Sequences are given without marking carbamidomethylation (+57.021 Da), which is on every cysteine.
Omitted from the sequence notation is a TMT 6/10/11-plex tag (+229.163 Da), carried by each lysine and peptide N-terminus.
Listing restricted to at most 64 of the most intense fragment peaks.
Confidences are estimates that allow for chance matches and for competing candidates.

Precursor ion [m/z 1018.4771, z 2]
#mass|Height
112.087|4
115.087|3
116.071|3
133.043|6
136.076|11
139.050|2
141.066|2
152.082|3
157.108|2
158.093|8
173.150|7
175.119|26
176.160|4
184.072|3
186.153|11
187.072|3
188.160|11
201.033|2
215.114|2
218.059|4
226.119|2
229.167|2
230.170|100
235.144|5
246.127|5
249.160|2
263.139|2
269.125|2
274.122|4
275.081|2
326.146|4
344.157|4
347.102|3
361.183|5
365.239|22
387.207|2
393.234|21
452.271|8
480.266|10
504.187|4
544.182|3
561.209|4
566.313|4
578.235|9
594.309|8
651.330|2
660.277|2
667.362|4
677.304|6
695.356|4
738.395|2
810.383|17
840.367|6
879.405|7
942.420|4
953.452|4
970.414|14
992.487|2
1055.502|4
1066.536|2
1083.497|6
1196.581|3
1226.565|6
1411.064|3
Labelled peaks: 175.119 is y1, 361.183 is y3, 578.235 is y5, 677.304 is y6, 840.367 is y7, 953.452 is y8, 1066.536 is y9, 1226.565 is y10, 393.234 is b1, 480.266 is b2, 594.309 is b3, 695.356 is b4, 810.383 is b5, 970.414 is b6, 1083.497 is b7, 1196.581 is b8, 157.108 is y1-H2O, 158.093 is y1-NH3, 344.157 is y3-NH3, 504.187 is y4-NH3, 561.209 is y5-NH3, 660.277 is y6-NH3, 365.239 is a1, 452.271 is a2, 566.313 is a3, 667.362 is a4, 942.420 is a6, 1055.502 is a7, 187.072 is int. GE, 218.059 is int. GC, 235.144 is int. YV-CO, 246.127 is int. CI-CO, 263.139 is int. YV, 274.122 is int. CI, 275.081 is int. GCG, 347.102 is int. CGE, 387.207 is int. CII, 112.087 is imm(R-NH3), 133.043 is imm(C(cam)), 136.076 is imm(Y), 230.170 is intact tag
Likeliest peptide: YSNTDCIIYVGCGER (confident, 99%)
Molecular formula: C83[13C]4H135N22[15N]O29S2; Theoretical neutral mass: 2034.9342 Da; Precursor mass error: +2.7 ppm; Cleavages seen: 12 of 14; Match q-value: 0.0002; Measured neutral mass: 2034.940 Da; Order not fixed by the main ion series: G11-C12, G13-E14

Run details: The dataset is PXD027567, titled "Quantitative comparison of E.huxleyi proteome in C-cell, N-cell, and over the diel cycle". Sample from Emiliania huxleyi. Cells sonicated in SDS buffer, FASP/on-filter tryptic digest, TMT labelling, C18 desalting; nanoLC (EASY-nLC 1000, C18, 4 h gradient) on Q Exactive HF. Protease for the digest: trypsin. Tandem mass spectra were obtained on Q Exactive HF by means of HCD fragmentation.